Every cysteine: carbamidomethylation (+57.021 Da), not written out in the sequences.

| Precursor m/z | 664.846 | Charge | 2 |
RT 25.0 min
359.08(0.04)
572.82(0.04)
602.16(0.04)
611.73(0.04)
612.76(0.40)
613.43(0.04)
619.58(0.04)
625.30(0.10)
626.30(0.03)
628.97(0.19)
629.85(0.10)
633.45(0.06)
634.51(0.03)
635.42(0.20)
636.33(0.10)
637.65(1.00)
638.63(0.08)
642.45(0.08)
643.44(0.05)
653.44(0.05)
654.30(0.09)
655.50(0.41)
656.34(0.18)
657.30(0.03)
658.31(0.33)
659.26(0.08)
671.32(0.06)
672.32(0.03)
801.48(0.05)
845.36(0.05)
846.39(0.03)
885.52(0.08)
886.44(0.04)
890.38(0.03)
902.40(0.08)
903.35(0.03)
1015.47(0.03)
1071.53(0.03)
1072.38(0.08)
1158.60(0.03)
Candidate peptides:
- AVDSANIPESVAR | high, 90%
Monoisotopic mass: 1327.6732 Da | Share of listed intensity explained: 27% | Cleavages seen: 3 of 12 | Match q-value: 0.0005 | Order not shown by the fragments: A1-V2, D3-A5, N6-I7, P8-R13
Fragment assignments: 658.31 y6, 885.52 y8, 1158.60 y11, 671.32 b7, 653.44 b7-H2O, 654.30 b7-NH3, 655.50 precursor-H2O++, 659.26 y6 isotope, 672.32 b7 isotope, 886.44 y8 isotope

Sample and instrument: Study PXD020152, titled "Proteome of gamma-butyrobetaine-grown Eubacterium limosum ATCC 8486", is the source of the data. The sample was sourced from Eubacterium limosum. Sample conditions: strain: ATCC 8486; genome: CP019962.1; material: cells; treatment: gamma-butyrobetaine as growth substrate; dose: 50 mM; medium: defined anaerobic low salt medium. Proteins were proteolysed with trypsin. Spectrometer: Orbitrap Fusion. The fragment scans are low resolution (about ±0.5 m/z).